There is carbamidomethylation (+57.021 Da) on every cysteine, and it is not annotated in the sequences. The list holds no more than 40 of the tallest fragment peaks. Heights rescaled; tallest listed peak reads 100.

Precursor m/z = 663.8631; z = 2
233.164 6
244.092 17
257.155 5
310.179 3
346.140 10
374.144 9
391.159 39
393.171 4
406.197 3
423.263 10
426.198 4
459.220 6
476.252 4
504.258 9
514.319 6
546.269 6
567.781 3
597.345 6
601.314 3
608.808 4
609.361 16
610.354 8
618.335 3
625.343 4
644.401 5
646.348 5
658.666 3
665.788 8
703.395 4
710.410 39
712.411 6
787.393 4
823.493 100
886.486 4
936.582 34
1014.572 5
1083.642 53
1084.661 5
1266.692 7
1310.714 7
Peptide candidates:
1) DQFIITSVIYK - very likely
Mods: none | Formula: C63H99N13O18 | Theoretical neutral mass: 1325.7231 Da | Precursor mass error: -8.6 ppm | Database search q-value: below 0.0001 | Protein: UDP-N-acetylenolpyruvoylglucosamine reductase (murB, A5FNG4) | Taxon: Flavobacterium johnsoniae | Neutral mass: 1325.712 Da
Interpreted peaks: y7 at 823.493 | y9 at 1083.642 | y6 at 710.410 | b3 at 391.159 | y8 at 936.582 | b2 at 244.092 | y5 at 609.361 | y3 at 423.263 | y10-H2O²⁺ at 597.345 | b7-H2O at 787.393 | y2 at 310.179

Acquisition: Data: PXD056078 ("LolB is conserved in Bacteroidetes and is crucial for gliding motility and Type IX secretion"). Sample from Flavobacterium johnsoniae. The protease here was trypsin. MS instrument: timsTOF Pro.